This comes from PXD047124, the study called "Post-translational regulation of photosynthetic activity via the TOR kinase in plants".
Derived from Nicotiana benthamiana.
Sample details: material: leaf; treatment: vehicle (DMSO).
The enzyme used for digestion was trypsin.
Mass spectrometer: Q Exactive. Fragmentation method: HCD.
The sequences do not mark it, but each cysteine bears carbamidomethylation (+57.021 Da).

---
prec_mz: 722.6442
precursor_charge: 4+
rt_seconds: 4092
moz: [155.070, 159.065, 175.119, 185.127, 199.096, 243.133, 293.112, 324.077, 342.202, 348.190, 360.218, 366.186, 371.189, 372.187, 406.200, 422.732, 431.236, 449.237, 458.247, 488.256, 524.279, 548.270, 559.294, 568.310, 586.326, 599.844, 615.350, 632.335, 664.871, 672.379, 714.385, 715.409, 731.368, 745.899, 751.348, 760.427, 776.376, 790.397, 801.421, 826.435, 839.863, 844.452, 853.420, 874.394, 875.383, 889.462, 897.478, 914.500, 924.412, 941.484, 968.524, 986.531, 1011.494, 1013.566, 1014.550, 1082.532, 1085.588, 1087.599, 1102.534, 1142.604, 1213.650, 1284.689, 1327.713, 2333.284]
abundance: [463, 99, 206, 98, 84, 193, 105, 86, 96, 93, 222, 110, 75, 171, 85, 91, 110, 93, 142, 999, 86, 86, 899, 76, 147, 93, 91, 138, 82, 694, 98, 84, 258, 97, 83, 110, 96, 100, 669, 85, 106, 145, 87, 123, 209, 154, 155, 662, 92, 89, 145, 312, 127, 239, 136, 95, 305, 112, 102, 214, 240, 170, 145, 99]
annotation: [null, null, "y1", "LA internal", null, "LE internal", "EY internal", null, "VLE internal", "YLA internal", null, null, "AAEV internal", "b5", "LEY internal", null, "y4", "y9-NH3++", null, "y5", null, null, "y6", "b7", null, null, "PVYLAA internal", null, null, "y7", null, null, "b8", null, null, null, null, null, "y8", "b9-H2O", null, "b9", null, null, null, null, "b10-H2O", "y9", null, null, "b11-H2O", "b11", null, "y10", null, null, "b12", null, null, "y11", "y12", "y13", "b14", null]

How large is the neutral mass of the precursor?
Using (m/z − 1.00728) × 4, the mass is 2886.548 Da.

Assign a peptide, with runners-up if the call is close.
VGSGAPVYLAAVLEYLAAEVLELAGNAAR
P(correct): 99%
Close rivals: -

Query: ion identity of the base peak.
m/z 488.256 is due to y5, that is, the last 5 residues (GNAAR), charge 1+.

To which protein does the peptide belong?
Histone H2A (LOC104218071, A0A1U7VWI1, Nicotiana sylvestris), residues 52 to 80; number of other genes with the same peptide: 1.

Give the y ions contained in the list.
y1, y4, y5, y6, y7, y8, y9, y10, y11, y12 and y13.